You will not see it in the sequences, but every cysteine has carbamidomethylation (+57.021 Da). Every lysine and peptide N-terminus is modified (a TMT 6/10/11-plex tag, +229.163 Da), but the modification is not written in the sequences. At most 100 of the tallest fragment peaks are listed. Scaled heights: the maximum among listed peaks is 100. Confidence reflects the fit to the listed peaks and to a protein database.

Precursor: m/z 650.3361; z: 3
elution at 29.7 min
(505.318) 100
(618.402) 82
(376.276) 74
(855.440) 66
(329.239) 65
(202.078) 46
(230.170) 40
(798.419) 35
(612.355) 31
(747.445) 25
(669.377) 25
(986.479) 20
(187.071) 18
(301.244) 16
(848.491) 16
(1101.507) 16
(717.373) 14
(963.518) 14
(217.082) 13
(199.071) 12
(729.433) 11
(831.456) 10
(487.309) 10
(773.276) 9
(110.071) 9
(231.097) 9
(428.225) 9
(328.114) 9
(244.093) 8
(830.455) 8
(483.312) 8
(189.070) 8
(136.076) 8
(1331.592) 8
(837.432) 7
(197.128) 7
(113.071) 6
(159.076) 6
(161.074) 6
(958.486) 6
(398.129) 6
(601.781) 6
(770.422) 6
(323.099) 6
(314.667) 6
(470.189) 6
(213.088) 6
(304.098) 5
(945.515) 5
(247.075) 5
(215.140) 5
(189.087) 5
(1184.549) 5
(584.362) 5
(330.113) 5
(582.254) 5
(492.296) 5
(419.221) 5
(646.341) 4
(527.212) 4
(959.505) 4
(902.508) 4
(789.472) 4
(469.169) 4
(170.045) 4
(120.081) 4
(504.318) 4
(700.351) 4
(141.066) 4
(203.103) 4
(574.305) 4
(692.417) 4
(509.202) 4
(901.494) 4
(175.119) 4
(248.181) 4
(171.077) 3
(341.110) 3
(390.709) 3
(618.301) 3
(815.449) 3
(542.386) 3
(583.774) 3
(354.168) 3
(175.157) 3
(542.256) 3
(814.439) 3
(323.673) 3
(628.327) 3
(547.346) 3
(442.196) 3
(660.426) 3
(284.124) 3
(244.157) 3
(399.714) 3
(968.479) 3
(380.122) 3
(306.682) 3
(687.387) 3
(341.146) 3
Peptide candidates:
1) VPGEGEGMN(+0.98)TELEK, probability 99%
Modified residues: deamidation on N9
Molecular formula: C77[13C]8H139N17[15N]2O30S
Monoisotopic mass: 1947.9865 Da
Mass error: -0.0 ppm
Bonds covered: 12 of 13
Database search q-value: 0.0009
Measured neutral mass: 1947.986 Da
Ions assigned: 505.318 -> y2, 618.402 -> y3, 376.276 -> y1, 855.440 -> b7, 329.239 -> b1, 230.170 -> tag ion, 798.419 -> b6, 612.355 -> b4, 747.445 -> y4, 669.377 -> b5, 986.479 -> b8, 187.071 -> int. GE, 301.244 -> a1, 848.491 -> y5, 1101.507 -> b9, 963.518 -> y6, 217.082 -> int. N(+0.98)T, 199.071 -> int. N(+0.98)T-H2O, 729.433 -> y4-H2O, 487.309 -> y2-H2O, 231.097 -> int. TE, 244.093 -> int. GEG, 483.312 -> b3, 189.070 -> int. GM, 1331.592 -> b11, 837.432 -> b7-H2O, 159.076 -> int. GE-CO, 161.074 -> int. GM-CO, 958.486 -> a8, 770.422 -> a6, 470.189 -> int. PGEGE, 213.088 -> int. TE-H2O, 304.098 -> int. GMN(+0.98), 945.515 -> y6-H2O, 247.075 -> int. MN(+0.98), 189.087 -> int. N(+0.98)T-CO, 1184.549 -> b10-H2O, 584.362 -> a4, 527.212 -> int. PGEGEG, 203.103 -> int. TE-CO, 284.124 -> int. PGE, 244.157 -> y2-H2O++, 341.146 -> int. PGEG

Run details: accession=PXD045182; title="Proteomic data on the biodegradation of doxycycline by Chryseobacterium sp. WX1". The sample under study is from Chryseobacterium sp. P567. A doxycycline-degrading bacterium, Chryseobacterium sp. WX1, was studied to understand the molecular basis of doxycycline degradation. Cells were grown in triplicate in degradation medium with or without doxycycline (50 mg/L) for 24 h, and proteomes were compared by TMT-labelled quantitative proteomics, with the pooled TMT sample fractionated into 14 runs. Sample conditions: strain: WX1; material: cells; time: 24 h; medium: doxycycline degradation medium. Digestion of the proteins employed trypsin. The peptide ions were fragmented by HCD; the mass spectrometer was Orbitrap Exploris 480.